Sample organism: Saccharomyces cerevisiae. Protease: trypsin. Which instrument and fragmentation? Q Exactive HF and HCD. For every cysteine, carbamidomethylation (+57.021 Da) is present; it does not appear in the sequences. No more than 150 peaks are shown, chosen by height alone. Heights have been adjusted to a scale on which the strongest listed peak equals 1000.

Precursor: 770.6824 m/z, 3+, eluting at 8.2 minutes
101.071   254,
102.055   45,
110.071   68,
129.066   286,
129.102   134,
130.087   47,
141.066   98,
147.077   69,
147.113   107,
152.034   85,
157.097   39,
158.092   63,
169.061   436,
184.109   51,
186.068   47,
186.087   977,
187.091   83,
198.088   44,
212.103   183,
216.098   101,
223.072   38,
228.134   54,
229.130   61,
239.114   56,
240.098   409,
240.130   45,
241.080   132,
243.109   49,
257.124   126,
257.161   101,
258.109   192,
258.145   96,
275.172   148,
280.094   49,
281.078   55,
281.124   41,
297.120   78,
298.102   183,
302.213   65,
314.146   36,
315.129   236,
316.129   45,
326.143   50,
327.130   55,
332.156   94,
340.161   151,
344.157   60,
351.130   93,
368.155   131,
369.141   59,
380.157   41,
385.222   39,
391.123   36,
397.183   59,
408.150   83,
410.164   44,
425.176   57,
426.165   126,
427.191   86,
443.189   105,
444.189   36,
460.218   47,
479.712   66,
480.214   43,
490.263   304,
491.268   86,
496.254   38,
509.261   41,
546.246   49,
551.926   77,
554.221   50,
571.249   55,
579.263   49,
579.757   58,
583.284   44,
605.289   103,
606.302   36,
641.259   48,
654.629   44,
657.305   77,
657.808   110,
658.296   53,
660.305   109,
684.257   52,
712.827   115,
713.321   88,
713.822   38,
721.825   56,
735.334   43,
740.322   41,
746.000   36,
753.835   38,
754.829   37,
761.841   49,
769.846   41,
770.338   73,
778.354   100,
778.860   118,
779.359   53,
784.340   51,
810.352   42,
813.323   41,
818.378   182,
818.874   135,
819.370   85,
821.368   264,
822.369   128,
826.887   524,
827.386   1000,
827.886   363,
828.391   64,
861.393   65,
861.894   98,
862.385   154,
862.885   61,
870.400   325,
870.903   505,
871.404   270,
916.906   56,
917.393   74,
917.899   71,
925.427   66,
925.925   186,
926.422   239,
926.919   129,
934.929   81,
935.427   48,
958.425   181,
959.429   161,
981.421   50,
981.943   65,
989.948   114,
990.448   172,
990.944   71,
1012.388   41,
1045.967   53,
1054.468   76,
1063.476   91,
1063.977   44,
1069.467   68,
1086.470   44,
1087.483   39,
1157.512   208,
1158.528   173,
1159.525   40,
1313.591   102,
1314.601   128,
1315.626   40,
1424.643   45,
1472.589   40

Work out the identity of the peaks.
147.11: y1 +K, 275.17: y2 +Q, 490.26: y4 +SQ, 605.29: y5 +D, 821.37: y7 +SE, 958.43: y8 +H, 479.71: y8^2, 1086.47: y9 +Q, 1157.51: y10 +A, 579.26: y10^2, 1313.59: y12 +GV, 657.31: y12^2, 778.35: y14^2 +NQ, 826.89: y15^2 +P, 870.40: y16^2 +S, 186.09: b2 +GQ, 315.13: b3 +E, 443.19: b4 +Q, 571.25: b5 +Q, 1054.47: b10, 129.10: y1-H2O, 130.09: y1-NH3, 257.16: y2-H2O, 258.15: y2-NH3, 385.22: y3-H2O, 1069.47: y9-NH3, 1424.64: y13-NH3, 712.83: y13-NH3^2, 818.38: y15-NH3^2, 861.39: y16-H2O^2, 861.89: y16-NH3^2, 925.43: y17-H2O^2, 925.93: y17-NH3^2, 989.95: y18-NH3^2, 169.06: b2-NH3, 297.12: b3-H2O, 298.10: b3-NH3, 425.18: b4-H2O, 426.17: b4-NH3, 554.22: b5-NH3, 641.26: b6-NH3, 158.09: a2, 157.10: internal GV, 184.11: internal PN-CO, 198.09: internal QS-H2O, 212.10: internal PN, 216.10: internal QS, 228.13: internal GVA, 229.13: internal QQ-CO, 240.10: internal QE-H2O, 243.11: internal NQ, 257.12: internal QQ, 258.11: internal QE, 326.14: internal QQS-H2O, 340.16: internal PNQ, 344.16: internal QQS, 397.18: internal PNQG, 427.19: internal QSPN, 496.25: internal PNQGV, 101.07: immonium Q, 102.06: immonium E, 110.07: immonium H, 187.09: b2 13C, 316.13: b3 13C, 444.19: b4 13C, 480.21: y8^2 13C, 491.27: y4 13C, 657.81: y12^2 13C, 778.86: y14^2 13C, 779.36: y14^2 13C2, 818.87: y15-NH3^2 13C, 819.37: y15-NH3^2 13C2, 822.37: y7 13C, 827.39: y15^2 13C, 827.89: y15^2 13C2, 828.39: y15^2 13C3, 870.90: y16^2 13C, 871.40: y16^2 13C2, 926.42: y17-NH3^2 13C, 926.92: y17-NH3^2 13C2, 959.43: y8 13C, 990.45: y18-NH3^2 13C, 990.94: y18-NH3^2 13C2, 1087.48: y9 13C, 1314.60: y12 13C

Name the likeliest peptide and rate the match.
* GQEQQSPNQGVAQHSEDSQQK, near certain, 99%

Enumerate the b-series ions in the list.
b2, b3, b4, b5 and b10.